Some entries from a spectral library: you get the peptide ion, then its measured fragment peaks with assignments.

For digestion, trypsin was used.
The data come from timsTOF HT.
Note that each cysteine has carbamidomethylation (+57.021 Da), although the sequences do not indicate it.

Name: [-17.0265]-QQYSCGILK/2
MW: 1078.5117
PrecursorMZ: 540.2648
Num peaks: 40
195.075 16
200.136 14
205.100 15
206.079 8
207.113 11
209.107 12
211.144 8
212.103 53 a2+
214.086 10
216.058 13
220.082 8
223.069 16 b2-NH3+
223.107 21
233.093 13
237.126 8
240.096 100 b2+
241.082 9
242.186 12 y2-H2O+
247.106 7
248.077 13
260.197 75 y2+
270.179 7
294.178 18
303.146 15
305.093 30 internal SCG
331.145 30 internal CGI
333.139 8
336.126 8
345.168 6
358.139 16
373.287 7 y3+
403.162 9 b3+
409.214 23
418.173 14
426.273 6
430.310 16 y4+
433.227 25
434.116 15
501.199 84
751.818 7
Probability correct: 99%

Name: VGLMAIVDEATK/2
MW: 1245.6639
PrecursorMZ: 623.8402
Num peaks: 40
72.080 12 Imm-V
86.096 8 Imm-L/I
199.107 10
203.084 22
203.126 8
209.104 8
217.136 33
221.103 10
225.159 27
228.134 10
230.113 8
232.111 15
245.131 14
248.160 31 y2+
252.135 8
258.109 15
260.107 11
268.163 13
270.181 100 b3+
272.105 10
286.139 38
296.195 10
300.154 11
316.114 16 internal DEA
316.168 24 internal LMA
319.198 29 y3+
325.224 21
328.180 12
341.215 11
357.177 15
359.176 9
373.189 31 internal GLMA
444.262 8 a5+
448.241 19 y4+
472.262 9 b5+
563.269 21 y5+
662.337 24 y6+
775.416 14 y7+
846.450 16 y8+
904.444 24
Probability correct: 99%